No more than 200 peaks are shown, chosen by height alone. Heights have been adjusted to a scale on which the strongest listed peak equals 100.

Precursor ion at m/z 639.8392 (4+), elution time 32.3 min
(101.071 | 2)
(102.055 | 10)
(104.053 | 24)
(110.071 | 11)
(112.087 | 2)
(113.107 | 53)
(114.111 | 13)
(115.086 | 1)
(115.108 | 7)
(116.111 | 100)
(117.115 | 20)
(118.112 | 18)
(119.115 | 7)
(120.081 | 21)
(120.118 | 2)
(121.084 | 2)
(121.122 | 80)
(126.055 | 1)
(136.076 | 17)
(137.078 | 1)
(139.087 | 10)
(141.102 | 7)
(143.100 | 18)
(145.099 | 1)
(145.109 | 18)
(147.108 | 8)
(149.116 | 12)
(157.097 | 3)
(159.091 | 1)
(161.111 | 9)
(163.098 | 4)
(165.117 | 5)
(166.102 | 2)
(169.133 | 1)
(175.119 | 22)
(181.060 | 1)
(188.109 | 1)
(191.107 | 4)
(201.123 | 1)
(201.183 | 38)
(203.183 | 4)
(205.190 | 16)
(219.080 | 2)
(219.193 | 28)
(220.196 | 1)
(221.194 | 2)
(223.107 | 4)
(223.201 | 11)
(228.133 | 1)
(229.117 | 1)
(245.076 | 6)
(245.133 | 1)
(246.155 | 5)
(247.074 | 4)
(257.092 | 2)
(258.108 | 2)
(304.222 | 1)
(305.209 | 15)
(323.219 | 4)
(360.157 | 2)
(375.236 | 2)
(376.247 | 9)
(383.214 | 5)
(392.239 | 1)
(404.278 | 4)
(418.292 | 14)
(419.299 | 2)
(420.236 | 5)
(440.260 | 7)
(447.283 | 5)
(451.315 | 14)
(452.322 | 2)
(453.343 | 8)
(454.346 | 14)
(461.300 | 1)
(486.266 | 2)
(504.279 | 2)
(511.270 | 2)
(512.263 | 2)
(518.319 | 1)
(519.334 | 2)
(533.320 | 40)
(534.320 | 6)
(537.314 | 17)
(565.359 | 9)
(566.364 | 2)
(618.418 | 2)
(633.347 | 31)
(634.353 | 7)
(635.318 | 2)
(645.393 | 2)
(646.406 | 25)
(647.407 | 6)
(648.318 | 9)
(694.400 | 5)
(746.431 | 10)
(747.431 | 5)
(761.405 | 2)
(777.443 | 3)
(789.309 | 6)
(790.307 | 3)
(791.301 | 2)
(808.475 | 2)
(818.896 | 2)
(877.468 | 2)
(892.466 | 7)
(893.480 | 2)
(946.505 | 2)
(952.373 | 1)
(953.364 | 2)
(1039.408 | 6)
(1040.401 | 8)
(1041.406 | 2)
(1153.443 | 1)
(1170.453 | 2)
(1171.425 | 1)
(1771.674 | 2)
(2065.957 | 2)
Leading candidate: [iTRAQ8plex]-LDLMDEGTDARDILENK[iTRAQ8plex]
Estimated confidence: 0.99
Alternatives: none
Elemental formula: C94[13C]14H182N28[15N]2O38S; Monoisotopic mass: 2555.3362 Da; Error: -3.3 ppm; Share of listed intensity explained: 48%; Cleavages seen: 9 of 16; From protein: Interferon-induced GTP-binding protein Mx (A0A3Q1FS68); Residues: 207-223; Taxon: Acanthochromis polyacanthus; Neutral mass: 2555.328 Da; Stretches of unproven order: E6-D12
Ions assigned: 451.32 = y1+, 565.36 = y2+, 694.40 = y3+, 418.29 = b1+, 533.32 = b2+, 646.41 = b3+, 777.44 = b4+, 892.47 = b5+, 818.90 = b12++, 618.42 = a3+, 360.16 = internal-DLM, 102.06 = imm. E, 104.05 = imm. M, 112.09 = imm. R-NH3, 305.21 = tag ion, 113.11 = reporter ion, 114.11 = reporter ion, 115.11 = reporter ion, 116.11 = reporter ion, 117.12 = reporter ion, 118.11 = reporter ion, 119.12 = reporter ion, 120.12 = reporter ion, 121.12 = reporter ion, 419.30 = b1+ 13C, 452.32 = y1+ 13C, 534.32 = b2+ 13C, 566.36 = y2+ 13C, 647.41 = b3+ 13C

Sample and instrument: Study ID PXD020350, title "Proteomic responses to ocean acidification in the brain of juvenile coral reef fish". The biological material was derived from Acanthochromis polyacanthus. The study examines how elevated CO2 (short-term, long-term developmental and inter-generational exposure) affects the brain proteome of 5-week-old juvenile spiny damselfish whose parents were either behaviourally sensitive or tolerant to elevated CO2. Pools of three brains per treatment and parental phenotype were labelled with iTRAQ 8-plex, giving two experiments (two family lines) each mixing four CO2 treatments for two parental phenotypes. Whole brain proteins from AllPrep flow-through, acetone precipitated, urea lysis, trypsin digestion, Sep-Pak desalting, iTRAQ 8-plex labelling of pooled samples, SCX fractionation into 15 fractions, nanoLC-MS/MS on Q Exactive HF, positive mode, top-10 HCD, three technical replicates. Conditions of this sample: material: whole brain; time: juvenile, 5 weeks old; extract: protein, tryptic peptides, SCX fractionated; mixed channels: control and elevated CO2 (short-term, long-term, inter-generational) for sensitive and tolerant parental phenotypes. Digestion of the proteins employed trypsin. MS instrument: Q Exactive HF.